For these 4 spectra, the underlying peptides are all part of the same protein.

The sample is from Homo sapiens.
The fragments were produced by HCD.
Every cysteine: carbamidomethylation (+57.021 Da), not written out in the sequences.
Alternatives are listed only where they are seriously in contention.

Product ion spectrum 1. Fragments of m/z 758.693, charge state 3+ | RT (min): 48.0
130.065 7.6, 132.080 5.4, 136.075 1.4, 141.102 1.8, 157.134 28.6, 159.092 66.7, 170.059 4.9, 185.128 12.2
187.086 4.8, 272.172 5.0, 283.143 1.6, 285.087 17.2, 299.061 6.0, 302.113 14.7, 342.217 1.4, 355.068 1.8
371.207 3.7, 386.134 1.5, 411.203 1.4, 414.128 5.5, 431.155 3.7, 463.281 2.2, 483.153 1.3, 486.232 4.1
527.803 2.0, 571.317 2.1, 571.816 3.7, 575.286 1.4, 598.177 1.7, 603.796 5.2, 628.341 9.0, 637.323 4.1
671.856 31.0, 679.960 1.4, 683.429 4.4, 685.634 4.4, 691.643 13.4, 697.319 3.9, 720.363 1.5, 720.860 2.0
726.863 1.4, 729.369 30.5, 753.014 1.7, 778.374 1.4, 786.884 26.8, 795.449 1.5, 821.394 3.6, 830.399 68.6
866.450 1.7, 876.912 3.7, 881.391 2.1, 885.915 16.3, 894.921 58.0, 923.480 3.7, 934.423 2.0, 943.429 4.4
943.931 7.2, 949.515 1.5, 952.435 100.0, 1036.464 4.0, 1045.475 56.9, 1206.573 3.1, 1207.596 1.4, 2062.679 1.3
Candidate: ALWDESDDSNSEIEAALRPR
ID confidence: firm, 99%
Ion assignments:
157.134: a2
159.092: Imm-W
185.128: b2
272.172: y2
302.113: WD internal
342.217: y6 2+
371.207: b3
431.155: WDE internal
463.281: y8 2+
486.232: b4
527.803: y9 2+
571.317: y10 2+
628.341: y11 2+
671.856: y12 2+
683.429: y6
697.319: y18 3+
720.363: y13-H2O 2+
720.860: y13-NH3 2+
729.369: y13 2+
753.014: precursor-NH3 3+
778.374: y14-NH3 2+
786.884: y14 2+
795.449: y7-NH3
821.394: y15-H2O 2+
830.399: y15 2+
885.915: y16-H2O 2+
894.921: y16 2+
943.429: y17-H2O 2+
943.931: y17-H2O 2+ iso1
952.435: y17 2+
1036.464: y18-H2O 2+
1045.475: y18 2+

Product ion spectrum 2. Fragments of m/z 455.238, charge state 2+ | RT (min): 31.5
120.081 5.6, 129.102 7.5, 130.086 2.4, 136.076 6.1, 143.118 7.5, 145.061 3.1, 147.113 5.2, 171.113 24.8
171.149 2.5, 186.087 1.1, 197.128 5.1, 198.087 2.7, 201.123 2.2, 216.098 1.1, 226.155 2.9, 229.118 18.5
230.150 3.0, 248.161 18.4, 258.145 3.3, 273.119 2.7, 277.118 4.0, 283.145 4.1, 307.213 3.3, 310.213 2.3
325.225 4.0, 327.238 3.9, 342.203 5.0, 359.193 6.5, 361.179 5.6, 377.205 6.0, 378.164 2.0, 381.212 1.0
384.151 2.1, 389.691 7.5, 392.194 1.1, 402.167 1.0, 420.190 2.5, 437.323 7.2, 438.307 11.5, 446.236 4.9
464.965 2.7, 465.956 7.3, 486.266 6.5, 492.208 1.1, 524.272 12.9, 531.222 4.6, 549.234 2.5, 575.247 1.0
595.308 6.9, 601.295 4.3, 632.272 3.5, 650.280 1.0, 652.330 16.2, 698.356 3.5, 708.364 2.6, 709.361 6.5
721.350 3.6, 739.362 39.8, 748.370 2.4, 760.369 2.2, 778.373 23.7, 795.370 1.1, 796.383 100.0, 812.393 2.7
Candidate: IGSGAFETK
ID confidence: firm, 99%
Ion assignments:
120.081: Imm-F
129.102: y1-H2O
130.086: y1-NH3
143.118: a2
145.061: GS internal
147.113: y1
171.113: b2
198.087: SGA-H2O internal
216.098: SGA internal
230.150: a3
248.161: y2
258.145: b3
273.119: GSGA internal
277.118: FE internal
359.193: y3-H2O
361.179: y7-H2O 2+
377.205: y3
378.164: FET internal
389.691: y8-H2O 2+
446.236: precursor-H2O 2+
524.272: y4
595.308: y5
652.330: y6
721.350: y7-H2O
739.362: y7
778.373: y8-H2O
796.383: y8

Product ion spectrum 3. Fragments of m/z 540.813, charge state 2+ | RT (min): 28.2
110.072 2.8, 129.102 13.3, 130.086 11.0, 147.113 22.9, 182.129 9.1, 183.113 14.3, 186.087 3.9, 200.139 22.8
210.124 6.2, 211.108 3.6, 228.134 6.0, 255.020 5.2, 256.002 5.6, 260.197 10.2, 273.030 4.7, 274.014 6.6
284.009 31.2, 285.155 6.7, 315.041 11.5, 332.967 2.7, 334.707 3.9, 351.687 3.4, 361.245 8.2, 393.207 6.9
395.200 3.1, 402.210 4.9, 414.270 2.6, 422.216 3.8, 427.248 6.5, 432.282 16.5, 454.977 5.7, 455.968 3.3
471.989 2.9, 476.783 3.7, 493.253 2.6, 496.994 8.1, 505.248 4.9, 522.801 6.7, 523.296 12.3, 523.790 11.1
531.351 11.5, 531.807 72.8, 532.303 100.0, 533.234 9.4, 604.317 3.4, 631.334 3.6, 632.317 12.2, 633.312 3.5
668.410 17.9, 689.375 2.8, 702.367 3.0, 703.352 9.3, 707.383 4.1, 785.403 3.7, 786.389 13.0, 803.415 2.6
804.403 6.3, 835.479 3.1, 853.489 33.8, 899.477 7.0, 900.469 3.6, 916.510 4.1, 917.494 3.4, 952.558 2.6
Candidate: QVGQHVATLK
ID confidence: firm, 99%
Ion assignments:
110.072: Imm-H
129.102: y1-H2O
130.086: y1-NH3
147.113: y1
186.087: GQ internal
200.139: a2
210.124: b2-H2O
211.108: b2-NH3
228.134: b2
260.197: y2
285.155: b3
334.707: y6 2+
351.687: b7-H2O 2+
361.245: y3
395.200: b4-H2O
402.210: b8-H2O 2+
414.270: y4-H2O
422.216: VGQH internal
427.248: y8 2+
432.282: y4
476.783: y9 2+
531.351: y5
531.807: precursor-H2O 2+
532.303: precursor-NH3 2+
631.334: b6-H2O
632.317: b6-NH3
668.410: y6
702.367: b7-H2O
703.352: b7-NH3
803.415: b8-H2O
804.403: b8-NH3
835.479: y8-H2O
853.489: y8
952.558: y9

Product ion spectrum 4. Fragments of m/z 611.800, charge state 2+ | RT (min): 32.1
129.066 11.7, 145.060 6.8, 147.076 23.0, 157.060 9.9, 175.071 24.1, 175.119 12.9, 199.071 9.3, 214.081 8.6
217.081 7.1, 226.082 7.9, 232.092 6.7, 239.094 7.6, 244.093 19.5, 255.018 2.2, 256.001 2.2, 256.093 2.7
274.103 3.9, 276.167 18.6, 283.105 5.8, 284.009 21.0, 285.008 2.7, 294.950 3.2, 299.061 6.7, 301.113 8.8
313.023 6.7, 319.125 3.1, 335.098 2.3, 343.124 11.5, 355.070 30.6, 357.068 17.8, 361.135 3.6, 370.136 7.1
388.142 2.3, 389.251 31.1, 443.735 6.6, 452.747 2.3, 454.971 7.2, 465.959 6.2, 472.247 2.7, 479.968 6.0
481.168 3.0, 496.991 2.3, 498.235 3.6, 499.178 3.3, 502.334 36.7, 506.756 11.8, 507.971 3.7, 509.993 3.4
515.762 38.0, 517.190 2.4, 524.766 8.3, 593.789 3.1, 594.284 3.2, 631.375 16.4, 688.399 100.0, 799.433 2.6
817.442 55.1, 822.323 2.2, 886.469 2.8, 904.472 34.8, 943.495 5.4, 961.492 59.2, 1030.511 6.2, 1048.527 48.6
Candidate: SSSGSEGEILTR
ID confidence: firm, 99%
Ion assignments:
145.060: SG internal
147.076: a2
157.060: b2-H2O
175.071: b2
175.119: y1
199.071: SE-H2O internal
214.081: SSG-H2O internal
217.081: SE internal
232.092: SSG internal
244.093: b3-H2O
256.093: GSE-H2O internal
274.103: GSE internal
276.167: y2
301.113: b4-H2O
319.125: b4
361.135: SGSE internal
388.142: b5-H2O
389.251: y3
443.735: y8-H2O 2+
472.247: y9-H2O 2+
502.334: y4
515.762: y10-H2O 2+
517.190: b6-H2O
524.766: y10 2+
631.375: y5
688.399: y6
799.433: y7-H2O
817.442: y7
886.469: y8-H2O
904.472: y8
961.492: y9
1030.511: y10-H2O
1048.527: y10

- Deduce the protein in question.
  Centrosomal protein kizuna (KIZ, Q2M2Z5).

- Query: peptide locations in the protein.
  SSSGSEGEILTR (295-306), QVGQHVATLK (464-473), IGSGAFETK (598-606), ALWDESDDSNSEIEAALRPR (642-661).

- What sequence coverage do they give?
  51 of 673 residues, which is 8%.